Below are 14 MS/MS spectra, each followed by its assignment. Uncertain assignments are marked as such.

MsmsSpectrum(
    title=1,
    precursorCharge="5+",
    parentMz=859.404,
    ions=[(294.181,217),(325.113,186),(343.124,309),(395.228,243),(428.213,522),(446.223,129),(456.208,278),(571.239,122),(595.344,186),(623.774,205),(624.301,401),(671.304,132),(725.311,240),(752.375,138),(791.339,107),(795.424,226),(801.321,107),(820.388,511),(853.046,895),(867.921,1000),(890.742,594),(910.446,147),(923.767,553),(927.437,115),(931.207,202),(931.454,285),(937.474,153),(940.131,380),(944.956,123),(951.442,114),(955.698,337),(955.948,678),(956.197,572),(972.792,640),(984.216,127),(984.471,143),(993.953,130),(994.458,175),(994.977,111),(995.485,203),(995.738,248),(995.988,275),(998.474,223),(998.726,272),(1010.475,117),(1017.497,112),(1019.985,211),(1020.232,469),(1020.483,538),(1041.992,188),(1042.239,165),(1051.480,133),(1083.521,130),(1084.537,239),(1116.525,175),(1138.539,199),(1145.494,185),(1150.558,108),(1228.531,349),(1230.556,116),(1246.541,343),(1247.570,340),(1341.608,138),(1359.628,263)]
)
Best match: no peptide assigned

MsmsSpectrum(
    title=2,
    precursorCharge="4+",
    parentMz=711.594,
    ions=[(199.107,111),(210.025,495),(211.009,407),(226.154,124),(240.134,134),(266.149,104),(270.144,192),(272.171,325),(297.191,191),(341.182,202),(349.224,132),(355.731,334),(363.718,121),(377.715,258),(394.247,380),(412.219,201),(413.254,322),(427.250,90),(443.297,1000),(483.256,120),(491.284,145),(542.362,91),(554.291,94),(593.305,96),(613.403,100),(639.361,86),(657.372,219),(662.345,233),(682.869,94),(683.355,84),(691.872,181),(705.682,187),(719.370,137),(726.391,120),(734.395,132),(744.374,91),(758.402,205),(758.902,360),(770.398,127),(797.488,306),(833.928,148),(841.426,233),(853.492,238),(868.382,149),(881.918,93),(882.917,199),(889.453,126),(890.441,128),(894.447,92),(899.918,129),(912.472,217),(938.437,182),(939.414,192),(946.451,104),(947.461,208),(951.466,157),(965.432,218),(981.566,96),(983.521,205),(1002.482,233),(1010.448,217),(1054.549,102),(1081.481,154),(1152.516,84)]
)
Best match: KPPAPPS(ph)PVQSQS(ph)PSTNWSPAVPAKK
Confidence: 70%
Alternatives: KPPAPPS(ph)PVQSQSPS(ph)TNWSPAVPAKK (confidence 20%); KPPAPPS(ph)PVQSQSPST(ph)NWSPAVPAKK (confidence 10%)
From protein: Serine/arginine repetitive matrix protein 1 (Srrm1, Q52KI8); Species: Mus musculus
Matched peaks (first sequence): {"y4": 443.297, "b4": 394.247, "y7^2": 355.731, "y8": 797.488, "b8-98^2": 377.715, "b9-98": 853.492, "b7-98": 657.372, "internal PVQS": 412.219, "y16^2": 882.917, "internal PAK": 297.191, "y17-17^2": 938.437, "y13^2": 691.872, "b9": 951.466, "y16-98^2": 833.928, "b2": 226.154, "y14-98^2": 726.391, "internal PPA": 266.149, "y6": 613.403, "y13-18^2": 682.869, "b17-98^2": 881.918, "y5": 542.362, "b9-98^2": 427.250, "y13-17^2": 683.355}

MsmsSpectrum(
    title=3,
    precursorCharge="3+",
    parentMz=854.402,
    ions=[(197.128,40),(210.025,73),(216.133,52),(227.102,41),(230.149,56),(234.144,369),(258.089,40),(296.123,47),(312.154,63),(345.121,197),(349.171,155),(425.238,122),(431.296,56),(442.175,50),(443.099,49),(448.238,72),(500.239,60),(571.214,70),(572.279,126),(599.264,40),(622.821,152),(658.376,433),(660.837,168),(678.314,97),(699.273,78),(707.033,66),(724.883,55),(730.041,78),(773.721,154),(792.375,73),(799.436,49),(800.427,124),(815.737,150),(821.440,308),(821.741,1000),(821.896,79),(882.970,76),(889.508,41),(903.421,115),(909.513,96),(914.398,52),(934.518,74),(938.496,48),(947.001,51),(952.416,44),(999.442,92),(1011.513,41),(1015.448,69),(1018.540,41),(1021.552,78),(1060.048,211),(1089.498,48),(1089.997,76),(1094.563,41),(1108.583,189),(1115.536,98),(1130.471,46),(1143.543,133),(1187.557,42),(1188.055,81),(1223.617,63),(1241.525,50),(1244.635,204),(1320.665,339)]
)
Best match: SGMS(ph)PEQSKTKPDSSIYPLVDSK
Confidence: 60%
Alternatives: S(ph)GMSPEQSKTKPDSSIYPLVDSK (confidence 40%)
From protein: Serine/arginine repetitive matrix protein 2 (Srrm2, Q8BTI8); Species: Mus musculus
Matched peaks (first sequence): {"p-98^3": 821.741, "y6": 658.376, "y2": 234.144, "y12": 1320.665, "y7": 821.440, "y19^2": 1060.048, "b4-98": 345.121, "y10": 1108.583, "y12^2": 660.837, "y3": 349.171, "y20^2": 1143.543, "b11-98^2": 572.279, "internal PLVD": 425.238, "b17-98^2": 903.421, "b21-98^2": 1115.536, "b13-98^2": 678.314, "b16-98^2": 821.896, "y9": 1021.552, "b7-98": 699.273, "y16^2": 882.970, "y8": 934.518, "y4": 448.238, "b6-98": 571.214, "b10-98": 1015.448, "y11": 1223.617, "internal PDSSI": 500.239, "internal KT": 230.149, "y13^2": 724.883, "b9-98": 914.398, "y2-18": 216.133, "y17^2": 947.001, "b5-98": 442.175, "b11": 1241.525, "b4": 443.099, "y17-17^2": 938.496, "b17^2": 952.416, "y18^2": 1011.513, "internal PE": 227.102, "y20-98^2": 1094.563, "b3-18": 258.089}

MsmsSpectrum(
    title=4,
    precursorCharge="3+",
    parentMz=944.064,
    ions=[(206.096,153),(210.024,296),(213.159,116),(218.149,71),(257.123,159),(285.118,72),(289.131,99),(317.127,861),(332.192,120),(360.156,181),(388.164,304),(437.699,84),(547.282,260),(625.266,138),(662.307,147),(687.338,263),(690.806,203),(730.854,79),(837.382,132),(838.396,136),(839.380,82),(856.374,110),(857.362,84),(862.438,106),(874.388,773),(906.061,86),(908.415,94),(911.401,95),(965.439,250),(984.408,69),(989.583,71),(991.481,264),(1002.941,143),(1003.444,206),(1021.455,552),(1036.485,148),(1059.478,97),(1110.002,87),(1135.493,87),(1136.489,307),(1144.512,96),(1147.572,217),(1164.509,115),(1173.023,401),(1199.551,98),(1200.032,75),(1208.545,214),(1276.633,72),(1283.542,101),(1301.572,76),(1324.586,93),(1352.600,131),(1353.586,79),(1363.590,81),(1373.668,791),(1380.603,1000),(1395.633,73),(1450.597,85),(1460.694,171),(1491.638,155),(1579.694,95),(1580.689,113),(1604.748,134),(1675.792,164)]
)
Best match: MGQAGS(ph)TISNSHAQPFDFPDDSQNAK
Confidence: 90%
Alternatives: MGQAGST(ph)ISNSHAQPFDFPDDSQNAK (confidence 10%)
Mods: phosphorylation on S6; Monoisotopic mass: 2829.1702 Da; From protein: Gap junction alpha-1 protein (Gja1, P23242); Species: Mus musculus
Matched peaks (first sequence): {"y12": 1380.603, "b3": 317.127, "y8": 874.388, "y9": 1021.455, "y22-98^2": 1173.023, "y10": 1136.489, "b4": 388.164, "y5": 547.282, "y23-98^2": 1208.545, "y9-18": 1003.444, "y12^2": 690.806, "internal PFD": 360.156, "internal GQA": 257.123, "y13-17": 1491.638, "y6": 662.307, "y18^2": 1002.941, "b14-98": 1352.600, "y3": 332.192, "y14 isotope": 1580.689, "y8-18": 856.374, "y11": 1283.542, "a3": 289.131, "y19^2": 1059.478, "y21-98^2": 1144.512, "y14": 1579.694, "p-98^3": 911.401, "y20^2": 1110.002, "y8-17": 857.362, "y8^2": 437.699, "b14-98 isotope": 1353.586, "y2": 218.149}

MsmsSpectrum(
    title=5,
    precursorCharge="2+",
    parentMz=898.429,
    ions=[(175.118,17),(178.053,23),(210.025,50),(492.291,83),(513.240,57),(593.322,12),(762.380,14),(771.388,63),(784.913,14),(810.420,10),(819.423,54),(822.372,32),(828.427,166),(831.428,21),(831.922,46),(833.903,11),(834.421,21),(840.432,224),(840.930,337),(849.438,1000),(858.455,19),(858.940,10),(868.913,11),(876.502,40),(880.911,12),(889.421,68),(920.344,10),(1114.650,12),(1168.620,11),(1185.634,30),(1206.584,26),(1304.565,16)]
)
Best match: unassigned

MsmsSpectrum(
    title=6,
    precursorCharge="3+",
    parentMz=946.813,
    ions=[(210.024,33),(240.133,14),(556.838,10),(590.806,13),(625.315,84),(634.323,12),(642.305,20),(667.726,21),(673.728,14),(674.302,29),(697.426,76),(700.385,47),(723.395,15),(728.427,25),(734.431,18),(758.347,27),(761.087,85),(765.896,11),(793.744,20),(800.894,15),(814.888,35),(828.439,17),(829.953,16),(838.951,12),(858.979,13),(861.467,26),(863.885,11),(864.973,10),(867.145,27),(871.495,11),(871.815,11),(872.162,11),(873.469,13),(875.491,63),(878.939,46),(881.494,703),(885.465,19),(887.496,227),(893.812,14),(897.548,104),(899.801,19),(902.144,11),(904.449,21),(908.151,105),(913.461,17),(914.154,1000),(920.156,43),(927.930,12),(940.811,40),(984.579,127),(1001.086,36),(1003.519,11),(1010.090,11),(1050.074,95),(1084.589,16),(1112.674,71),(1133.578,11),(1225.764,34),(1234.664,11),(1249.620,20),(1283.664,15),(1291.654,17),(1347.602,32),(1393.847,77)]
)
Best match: unidentified

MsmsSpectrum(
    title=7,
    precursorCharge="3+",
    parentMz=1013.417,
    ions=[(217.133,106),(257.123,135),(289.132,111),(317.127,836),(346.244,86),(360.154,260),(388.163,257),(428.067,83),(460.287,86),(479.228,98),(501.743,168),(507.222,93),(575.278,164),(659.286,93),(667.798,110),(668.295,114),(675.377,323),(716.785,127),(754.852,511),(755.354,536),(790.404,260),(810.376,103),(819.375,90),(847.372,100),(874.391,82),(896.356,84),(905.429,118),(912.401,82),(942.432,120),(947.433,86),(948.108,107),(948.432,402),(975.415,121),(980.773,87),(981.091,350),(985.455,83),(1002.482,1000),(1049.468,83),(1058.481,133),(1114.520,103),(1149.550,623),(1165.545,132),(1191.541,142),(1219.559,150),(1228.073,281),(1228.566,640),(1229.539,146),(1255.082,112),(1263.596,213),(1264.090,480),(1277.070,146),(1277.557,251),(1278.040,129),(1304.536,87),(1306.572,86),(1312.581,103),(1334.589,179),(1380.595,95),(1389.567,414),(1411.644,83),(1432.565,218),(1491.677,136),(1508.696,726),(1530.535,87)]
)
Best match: MGQAGS(ph)TIS(ph)NSHAQPFDFPDDSQNAKK
Confidence: 30%
Alternatives: MGQAGS(ph)TISNS(ph)HAQPFDFPDDSQNAKK (confidence 25%); MGQAGST(ph)IS(ph)NSHAQPFDFPDDSQNAKK (confidence 15%); MGQAGST(ph)ISNS(ph)HAQPFDFPDDSQNAKK (confidence 15%)
From protein: Gap junction alpha-1 protein (Gja1, P23242); Species: Mus musculus
Matched peaks (first sequence): {"y9": 1002.482, "b3": 317.127, "y13": 1508.696, "y10": 1149.550, "y13^2 isotope": 755.354, "y13^2": 754.852, "y6": 675.377, "internal PFD": 360.154, "y7": 790.404, "b4": 388.163, "b14-98": 1432.565, "y9^2": 501.743, "y10^2": 575.278, "y13-17": 1491.677, "internal GQA": 257.123, "b14-98^2": 716.785, "y8": 905.429, "a3": 289.132, "y24-98^2": 1312.581, "y20-98^2": 1114.520, "internal PFDF": 507.222, "b14": 1530.535, "y3": 346.244, "y4": 460.287, "b17-98^2": 896.356, "y9-17": 985.455, "y12": 1411.644}

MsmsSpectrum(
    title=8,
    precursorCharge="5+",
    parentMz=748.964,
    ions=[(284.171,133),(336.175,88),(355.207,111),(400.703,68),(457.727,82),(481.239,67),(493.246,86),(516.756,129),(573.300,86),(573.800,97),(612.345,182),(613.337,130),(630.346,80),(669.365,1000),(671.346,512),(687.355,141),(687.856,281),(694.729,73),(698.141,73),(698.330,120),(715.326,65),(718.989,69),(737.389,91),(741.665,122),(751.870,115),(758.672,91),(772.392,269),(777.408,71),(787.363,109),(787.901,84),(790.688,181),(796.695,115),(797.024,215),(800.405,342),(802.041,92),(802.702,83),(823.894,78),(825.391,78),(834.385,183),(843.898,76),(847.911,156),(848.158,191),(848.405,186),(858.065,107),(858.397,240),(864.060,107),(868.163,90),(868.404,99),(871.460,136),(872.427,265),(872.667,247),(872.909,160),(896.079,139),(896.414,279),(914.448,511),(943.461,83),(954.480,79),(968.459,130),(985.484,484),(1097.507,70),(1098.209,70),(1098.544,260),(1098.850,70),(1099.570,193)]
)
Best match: not identified

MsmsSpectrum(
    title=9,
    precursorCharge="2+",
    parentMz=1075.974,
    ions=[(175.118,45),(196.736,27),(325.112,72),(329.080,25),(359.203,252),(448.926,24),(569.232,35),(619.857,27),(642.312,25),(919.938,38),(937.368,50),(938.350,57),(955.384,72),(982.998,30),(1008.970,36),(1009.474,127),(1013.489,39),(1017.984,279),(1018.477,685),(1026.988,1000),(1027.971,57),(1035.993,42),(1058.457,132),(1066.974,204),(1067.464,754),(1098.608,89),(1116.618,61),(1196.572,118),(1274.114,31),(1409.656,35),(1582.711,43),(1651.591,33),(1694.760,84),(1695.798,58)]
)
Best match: none found

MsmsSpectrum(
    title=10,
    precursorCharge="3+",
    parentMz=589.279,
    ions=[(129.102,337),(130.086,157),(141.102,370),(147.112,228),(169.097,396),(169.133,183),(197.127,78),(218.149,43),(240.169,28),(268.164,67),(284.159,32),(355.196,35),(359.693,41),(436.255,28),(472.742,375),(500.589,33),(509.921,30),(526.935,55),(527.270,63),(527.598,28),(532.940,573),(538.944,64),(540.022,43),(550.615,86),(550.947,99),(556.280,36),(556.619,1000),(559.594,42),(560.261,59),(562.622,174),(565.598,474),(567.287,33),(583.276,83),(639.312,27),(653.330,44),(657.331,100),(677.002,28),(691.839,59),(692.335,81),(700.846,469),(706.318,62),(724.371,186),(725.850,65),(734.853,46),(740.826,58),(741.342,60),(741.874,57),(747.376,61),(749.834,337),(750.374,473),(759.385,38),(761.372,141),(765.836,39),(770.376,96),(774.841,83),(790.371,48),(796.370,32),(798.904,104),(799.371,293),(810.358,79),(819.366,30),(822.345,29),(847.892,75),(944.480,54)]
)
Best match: APVSGSRS(ph)PEREASGAK
Confidence: 70%
Alternatives: APVSGS(ph)RSPEREASGAK (confidence 30%)
From protein: NF-kappa-B-activating protein (Nkap, Q9D0F4); Species: Mus musculus
Matched peaks (first sequence): {"p-98^3": 556.619, "y16^3": 565.598, "y15-98^2": 750.374, "y14-98^2": 700.846, "b2": 169.097, "y9^2": 472.742, "a2": 141.102, "y1-18": 129.102, "y14^2": 749.834, "y15^2": 799.371, "y1": 147.112, "b8-98": 724.371, "internal PV-28": 169.133, "y1-17": 130.086, "b16-98^2": 761.372, "y16-98^2": 798.904, "y13-98^2": 657.331, "b15^2": 774.841, "p-18^3": 583.276, "b16^2": 810.358, "internal PV": 197.127, "y16^2": 847.892, "b3": 268.164, "b15-98^2": 725.850, "y13^2": 706.318, "y14-18^2": 740.826, "y9": 944.480, "y2": 218.149, "y7^2": 359.693, "b15-18^2": 765.836, "b4": 355.196, "internal PVS": 284.159, "b8": 822.345, "a3": 240.169}

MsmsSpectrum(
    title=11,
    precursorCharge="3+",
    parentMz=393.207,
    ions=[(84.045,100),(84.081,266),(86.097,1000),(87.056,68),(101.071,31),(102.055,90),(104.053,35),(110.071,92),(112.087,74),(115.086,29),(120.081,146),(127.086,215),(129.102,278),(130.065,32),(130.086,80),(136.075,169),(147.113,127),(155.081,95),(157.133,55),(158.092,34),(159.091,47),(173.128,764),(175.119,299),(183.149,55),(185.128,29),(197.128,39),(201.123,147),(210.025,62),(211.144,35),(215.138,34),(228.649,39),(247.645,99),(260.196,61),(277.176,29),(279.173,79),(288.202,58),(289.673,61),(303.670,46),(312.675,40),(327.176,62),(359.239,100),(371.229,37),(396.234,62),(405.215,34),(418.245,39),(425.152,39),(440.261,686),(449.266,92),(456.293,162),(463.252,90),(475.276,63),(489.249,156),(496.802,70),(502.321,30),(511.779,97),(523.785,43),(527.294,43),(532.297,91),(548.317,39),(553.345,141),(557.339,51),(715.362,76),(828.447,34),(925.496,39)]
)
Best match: SLTRS(ph)PPAIR
Confidence: 98%
Mods: phosphorylation on S5; Monoisotopic mass: 1176.6016 Da; From protein: Serine/arginine repetitive matrix protein 2 (Srrm2, Q8BTI8); Species: Mus musculus
Matched peaks: {"immonium L/I": 86.097, "a2": 173.128, "b4-18": 440.261, "y1": 175.119, "y4": 456.293, "y8^2": 489.249, "b2": 201.123, "y5": 553.345, "y3": 359.239, "immonium R-17": 112.087, "y9-98^2": 496.802, "y2": 288.202, "internal AI-28": 157.133, "b5-98": 527.294, "b6-98^2": 312.675, "internal LT-18": 197.128, "y4^2": 228.649, "internal TRS(ph)": 425.152, "y1-17": 158.092, "internal LT": 215.138, "y5^2": 277.176, "internal AI": 185.128}

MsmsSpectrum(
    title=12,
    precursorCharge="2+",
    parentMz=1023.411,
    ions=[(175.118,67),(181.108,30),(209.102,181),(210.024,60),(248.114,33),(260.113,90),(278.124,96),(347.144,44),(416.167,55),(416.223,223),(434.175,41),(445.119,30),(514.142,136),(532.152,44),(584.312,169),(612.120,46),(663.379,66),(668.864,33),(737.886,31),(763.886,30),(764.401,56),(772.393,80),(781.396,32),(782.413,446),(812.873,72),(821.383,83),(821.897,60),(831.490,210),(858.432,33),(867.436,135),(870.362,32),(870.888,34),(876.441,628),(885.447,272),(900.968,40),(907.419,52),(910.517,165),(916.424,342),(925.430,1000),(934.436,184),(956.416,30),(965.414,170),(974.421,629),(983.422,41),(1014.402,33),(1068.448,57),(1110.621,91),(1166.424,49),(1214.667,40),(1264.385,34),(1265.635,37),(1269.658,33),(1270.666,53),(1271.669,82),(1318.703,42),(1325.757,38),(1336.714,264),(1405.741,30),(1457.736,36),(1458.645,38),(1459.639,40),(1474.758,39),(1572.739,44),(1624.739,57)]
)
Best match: HAS(ph)S(ph)S(ph)PESLKPTPAPGSR
Confidence: 99%
Mods: phosphorylation on S3, phosphorylation on S4 and phosphorylation on S5; Monoisotopic mass: 2044.8058 Da; From protein: Serine/arginine repetitive matrix protein 2 (Srrm2, Q8BTI8); Species: Mus musculus
Matched peaks: {"p-98^2": 974.421, "y8": 782.413, "y13": 1336.714, "y4": 416.223, "b2": 209.102, "y6": 584.312, "b3-98": 278.124, "y11": 1110.621, "y1": 175.118, "y8-18": 764.401, "b10-98": 1166.424, "b5-98": 612.120, "y15-98": 1572.739, "y13-18": 1318.703, "p-18^2": 1014.402, "y13^2": 668.864, "y16-98^2": 870.362, "a2": 181.108, "b4-98": 445.119, "y14-98": 1405.741}

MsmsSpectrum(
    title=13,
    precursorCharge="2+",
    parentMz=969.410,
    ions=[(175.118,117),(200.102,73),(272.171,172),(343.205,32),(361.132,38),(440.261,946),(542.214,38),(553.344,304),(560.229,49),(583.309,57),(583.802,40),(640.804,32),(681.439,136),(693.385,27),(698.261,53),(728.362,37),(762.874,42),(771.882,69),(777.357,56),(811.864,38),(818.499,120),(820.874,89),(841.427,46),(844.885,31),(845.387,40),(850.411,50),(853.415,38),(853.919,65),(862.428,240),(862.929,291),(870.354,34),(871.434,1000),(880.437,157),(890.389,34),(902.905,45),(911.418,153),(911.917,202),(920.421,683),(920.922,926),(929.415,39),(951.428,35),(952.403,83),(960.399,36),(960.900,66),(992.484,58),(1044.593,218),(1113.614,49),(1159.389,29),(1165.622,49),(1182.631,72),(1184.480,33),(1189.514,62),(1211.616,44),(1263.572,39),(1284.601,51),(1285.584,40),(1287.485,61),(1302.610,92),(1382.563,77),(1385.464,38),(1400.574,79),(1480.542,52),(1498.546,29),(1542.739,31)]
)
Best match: AQSGTDS(ph)S(ph)PEHKIPAPR
Confidence: 95%
Mods: phosphorylation on S7 and phosphorylation on S8; Monoisotopic mass: 1936.8081 Da; From protein: Serine/arginine repetitive matrix protein 2 (Srrm2, Q8BTI8); Species: Mus musculus
Matched peaks: {"y4": 440.261, "p-98^2 isotope": 920.922, "p-98^2": 920.421, "y5": 553.344, "y9": 1044.593, "y2": 272.171, "y6": 681.439, "y7": 818.499, "y1": 175.118, "y15-98^2": 820.874, "b13-98": 1400.574, "b2": 200.102, "p-17^2": 960.900, "y14-98^2": 777.357, "b13-18": 1480.542, "b6": 560.229, "y10-98": 1113.614, "b12": 1385.464, "b6-18": 542.214, "internal SGTD": 361.132, "p-18^2": 960.399, "y11-98^2": 640.804, "y3": 343.205, "b13": 1498.546}

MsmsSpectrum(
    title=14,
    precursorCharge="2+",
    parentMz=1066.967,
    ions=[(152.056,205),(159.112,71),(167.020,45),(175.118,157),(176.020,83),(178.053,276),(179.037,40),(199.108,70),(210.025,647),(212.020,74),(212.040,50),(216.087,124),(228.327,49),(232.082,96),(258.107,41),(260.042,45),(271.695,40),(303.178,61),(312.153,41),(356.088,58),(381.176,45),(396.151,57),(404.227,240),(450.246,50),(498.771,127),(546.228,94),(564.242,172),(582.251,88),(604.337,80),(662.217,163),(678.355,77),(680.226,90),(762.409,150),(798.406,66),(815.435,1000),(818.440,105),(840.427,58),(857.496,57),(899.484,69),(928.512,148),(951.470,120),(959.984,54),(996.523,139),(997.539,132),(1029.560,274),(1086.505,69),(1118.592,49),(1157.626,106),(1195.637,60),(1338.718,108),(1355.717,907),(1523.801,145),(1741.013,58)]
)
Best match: STS(ph)SS(ph)PAPTQTLPNSITQR
Confidence: 35%
Alternatives: S(ph)TSSS(ph)PAPTQTLPNSITQR (confidence 20%); ST(ph)SSS(ph)PAPTQTLPNSITQR (confidence 15%); STS(ph)S(ph)SPAPTQTLPNSITQR (confidence 10%)
From protein: Treacle protein (Tcof1, O08784); Species: Mus musculus
Matched peaks (first sequence): {"y7": 815.435, "y12": 1355.717, "y9": 1029.560, "y3": 404.227, "y1": 175.118, "y14^2": 762.409, "y8": 928.512, "y14": 1523.801, "y12-17": 1338.718, "y10": 1157.626, "b7-98": 680.226, "y5": 604.337, "y12^2": 678.355, "internal PT": 199.108, "y7-17": 798.406, "y2": 303.178, "y16-98^2": 840.427, "b3": 356.088, "b3-98": 258.107}

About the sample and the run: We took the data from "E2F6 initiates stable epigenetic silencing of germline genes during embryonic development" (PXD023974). Taxonomy: Mus musculus. The peptides were measured on Q Exactive Plus.